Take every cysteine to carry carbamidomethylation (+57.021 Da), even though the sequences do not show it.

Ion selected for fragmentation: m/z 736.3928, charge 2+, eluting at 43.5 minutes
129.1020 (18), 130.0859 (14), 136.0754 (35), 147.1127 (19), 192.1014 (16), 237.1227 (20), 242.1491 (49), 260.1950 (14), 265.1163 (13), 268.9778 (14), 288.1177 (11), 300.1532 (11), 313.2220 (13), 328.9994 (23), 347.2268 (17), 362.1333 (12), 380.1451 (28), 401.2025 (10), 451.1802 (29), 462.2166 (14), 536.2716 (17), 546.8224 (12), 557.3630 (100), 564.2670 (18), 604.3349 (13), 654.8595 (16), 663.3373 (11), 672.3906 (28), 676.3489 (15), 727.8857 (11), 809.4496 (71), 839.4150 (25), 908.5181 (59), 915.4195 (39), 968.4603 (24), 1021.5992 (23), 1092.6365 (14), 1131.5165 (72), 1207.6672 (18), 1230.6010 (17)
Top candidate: YTDALVHDPLSLK 0.99
Formula: C67H106N16O21 | Calculated monoisotopic mass: 1470.7718 Da | Intensity explained: 71% | Backbone bonds with an ion: 11 of 12 | Species: Homo sapiens | Order not shown by the fragments: P9-L10
Peaks accounted for: 147.1127 (y1); 260.1950 (y2); 347.2268 (y3); 557.3630 (y5); 672.3906 (y6); 809.4496 (y7); 908.5181 (y8); 1021.5992 (y9); 1092.6365 (y10); 546.8224 (y10(2+)); 1207.6672 (y11); 604.3349 (y11(2+)); 654.8595 (y12(2+)); 265.1163 (b2); 380.1451 (b3); 451.1802 (b4); 564.2670 (b5); 663.3373 (b6); 915.4195 (b8); 129.1020 (y1-H2O); 130.0859 (y1-NH3); 362.1333 (b3-H2O); 237.1227 (a2); 536.2716 (a5); 727.8857 (parent-NH3(2+)); 288.1177 (internal-TDA); 300.1532 (internal-DAL); 401.2025 (internal-TDAL); 136.0754 (imm Y)

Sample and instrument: This one is from Homo sapiens. These are HCD spectra.